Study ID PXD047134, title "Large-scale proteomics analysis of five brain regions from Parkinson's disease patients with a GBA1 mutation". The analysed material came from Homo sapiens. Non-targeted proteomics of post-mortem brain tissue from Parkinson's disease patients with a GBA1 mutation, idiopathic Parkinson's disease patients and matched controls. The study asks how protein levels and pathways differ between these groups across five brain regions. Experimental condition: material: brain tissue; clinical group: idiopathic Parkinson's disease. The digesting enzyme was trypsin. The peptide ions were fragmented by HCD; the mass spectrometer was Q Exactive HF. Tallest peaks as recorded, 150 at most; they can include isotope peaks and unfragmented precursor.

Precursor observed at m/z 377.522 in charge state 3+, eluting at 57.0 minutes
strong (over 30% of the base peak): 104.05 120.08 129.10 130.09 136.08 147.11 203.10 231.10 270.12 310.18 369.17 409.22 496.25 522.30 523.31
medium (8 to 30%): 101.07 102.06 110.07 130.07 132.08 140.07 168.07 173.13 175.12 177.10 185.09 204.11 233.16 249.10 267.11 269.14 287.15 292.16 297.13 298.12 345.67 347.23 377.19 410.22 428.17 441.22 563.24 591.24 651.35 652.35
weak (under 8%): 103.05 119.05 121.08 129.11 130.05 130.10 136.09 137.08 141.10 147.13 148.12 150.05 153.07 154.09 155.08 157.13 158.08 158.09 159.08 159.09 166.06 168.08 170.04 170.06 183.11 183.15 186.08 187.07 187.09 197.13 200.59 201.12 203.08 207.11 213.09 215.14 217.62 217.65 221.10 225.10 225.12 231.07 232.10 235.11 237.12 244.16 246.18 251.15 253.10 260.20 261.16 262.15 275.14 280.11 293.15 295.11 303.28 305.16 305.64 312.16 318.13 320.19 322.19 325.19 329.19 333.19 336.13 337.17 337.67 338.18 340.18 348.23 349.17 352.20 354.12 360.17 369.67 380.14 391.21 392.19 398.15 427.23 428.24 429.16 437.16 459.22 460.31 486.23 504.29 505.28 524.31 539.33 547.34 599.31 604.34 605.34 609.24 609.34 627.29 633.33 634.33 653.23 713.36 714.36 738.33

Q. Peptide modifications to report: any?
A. No.

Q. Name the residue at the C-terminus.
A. Lysine (K).

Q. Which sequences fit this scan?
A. EHMGESLSLK (prob. 99%)

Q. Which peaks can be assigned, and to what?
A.
mz,ion
102.06,a1
104.05,imm. M
110.07,imm. H
129.10,y1-H2O
130.09,y1-NH3
147.11,y1
148.12,y1 isotope
249.10,b2-H2O
260.20,y2
347.23,y3
348.23,y3 isotope
380.14,b3-H2O
398.15,b3
437.16,b4-H2O
460.31,y4
547.34,y5
653.23,b6-H2O
Likely also present: KGPSGYGFNLHSDK, charge 4, m/z 377.44; its peaks: y3 349.17, b5 427.23, y4 486.23, y5 599.31, y6 713.36